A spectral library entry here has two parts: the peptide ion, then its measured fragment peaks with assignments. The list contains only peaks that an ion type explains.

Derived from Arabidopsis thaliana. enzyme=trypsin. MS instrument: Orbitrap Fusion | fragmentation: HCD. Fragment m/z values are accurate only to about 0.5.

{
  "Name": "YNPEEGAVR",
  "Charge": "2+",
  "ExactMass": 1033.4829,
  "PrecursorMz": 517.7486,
  "productMz": [250.17, 261.06, 274.18, 278.11, 379.15, 385.23, 402.26, 403.41, 487.18, 531.35, 532.22, 660.40, 661.24, 740.31, 757.40, 758.45, 871.47],
  "int": [5, 13, 2, 16, 52, 2, 17, 4, 2, 25, 8, 23, 2, 2, 100, 47, 4],
  "assignment": ["a2", "b2-NH3", "y2", "b2", "y7(2+)", "y4-NH3", "y4", "y4 iso1", "b4-NH3", "y5", "y5 iso1", "y6", "y6 iso1", "y7-NH3", "y7", "y7 iso1", "y8"]
}
Match confidence: 99%

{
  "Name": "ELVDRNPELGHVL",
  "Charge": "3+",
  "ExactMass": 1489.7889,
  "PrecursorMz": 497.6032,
  "productMz": [215.12, 225.17, 231.06, 243.11, 342.02, 368.16, 382.63, 407.21, 425.26, 534.23, 538.32, 575.29, 595.27, 624.86, 709.37, 710.42, 764.34, 824.39],
  "int": [67, 13, 10, 16, 10, 12, 17, 19, 23, 17, 25, 29, 13, 19, 100, 52, 12, 12],
  "assignment": ["a2", "b2-H2O", "y2", "b2", "b3", "y3", "y7(2+)", "y4-H2O", "y4", "b9(2+)", "y5", "y10(2+)", "b5-H2O", "y11(2+)", "b6-H2O", "b6-H2O iso1", "y7", "b7"]
}
Match confidence: 99%

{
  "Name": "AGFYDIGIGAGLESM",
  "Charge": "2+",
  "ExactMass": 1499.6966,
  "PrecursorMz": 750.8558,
  "productMz": [237.07, 276.12, 348.08, 411.19, 518.30, 526.23, 536.28, 554.24, 639.29, 646.29, 664.23, 667.31, 724.36, 834.46],
  "int": [100, 42, 21, 19, 26, 21, 24, 54, 26, 30, 41, 33, 63, 23],
  "assignment": ["y2", "b3", "y3-H2O", "a4", "y5-H2O", "a5", "y5", "b5", "a6", "y7-H2O", "y7", "b6", "b7", "y9"]
}
Match confidence: 99%

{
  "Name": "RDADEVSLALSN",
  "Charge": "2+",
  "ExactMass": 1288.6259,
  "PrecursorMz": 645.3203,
  "productMz": [220.11, 272.18, 333.22, 386.18, 387.23, 434.87, 443.93, 458.24, 479.36, 587.29, 636.24, 686.26, 687.23, 755.36, 756.41, 773.35, 774.32, 858.42, 886.42, 887.37, 929.55, 957.51, 958.65, 1042.60, 1070.54, 1071.49, 1129.70, 1139.58, 1157.53, 1158.49],
  "int": [56, 10, 11, 5, 14, 39, 7, 7, 12, 12, 4, 15, 5, 35, 17, 30, 11, 13, 34, 17, 21, 100, 55, 29, 48, 29, 5, 4, 10, 6],
  "assignment": ["y2", "b2", "y3", "y4-H2O", "y4-NH3 or b7(2+)", "b8-H2O(2+)", "b8(2+)", "b4", "b9(2+)", "b5", "p-H2O(2+)", "b6", "b6 iso1", "b7-H2O", "b7-H2O iso1", "b7", "b7 iso1", "a8", "b8", "b8 iso1", "y9-H2O or a9", "b9", "b9 iso1", "a10", "b10", "b10 iso1", "a11", "b11-H2O", "b11", "b11 iso1"]
}
Match confidence: 99%

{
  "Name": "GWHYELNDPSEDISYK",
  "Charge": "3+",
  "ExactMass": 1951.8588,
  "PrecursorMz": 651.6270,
  "productMz": [381.16, 397.26, 469.93, 510.29, 544.24, 625.29, 673.31, 754.30, 755.25, 786.35, 787.27, 841.40, 842.44, 938.45, 939.34, 998.42, 1015.31, 1053.45],
  "int": [35, 19, 100, 31, 19, 24, 40, 50, 20, 33, 39, 96, 43, 93, 53, 18, 44, 13],
  "assignment": ["b3", "y3", "y8(2+)", "y4", "b4", "y5", "b5", "y6", "y6 iso1", "b6", "y13(2+)", "y7", "y7 iso1", "y8", "y8 iso1", "b8-NH3", "b8", "y9"]
}
Match confidence: 99%

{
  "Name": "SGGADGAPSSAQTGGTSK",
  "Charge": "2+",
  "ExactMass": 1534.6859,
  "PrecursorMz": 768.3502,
  "productMz": [202.06, 234.14, 273.13, 370.13, 388.18, 427.17, 445.22, 449.29, 488.26, 498.24, 499.12, 510.72, 516.22, 550.29, 678.31, 749.33, 836.40, 923.37, 1002.53, 1020.52, 1021.66, 1091.58, 1092.55, 1148.59, 1149.58, 1263.52, 1264.48],
  "int": [7, 3, 6, 5, 7, 8, 3, 5, 5, 15, 4, 6, 9, 7, 4, 4, 5, 3, 6, 100, 51, 4, 3, 8, 3, 7, 4],
  "assignment": ["b3", "y2", "b4", "b5-H2O", "b5", "b6-H2O", "b6", "y5", "a7", "b7-H2O", "b7-H2O iso1", "y11(2+)", "b7", "y6", "y7", "y8", "y9", "y10", "y11-H2O", "y11", "y11 iso1", "y12", "y12 iso1", "y13", "y13 iso1", "y14", "y14 iso1"]
}
Match confidence: 99%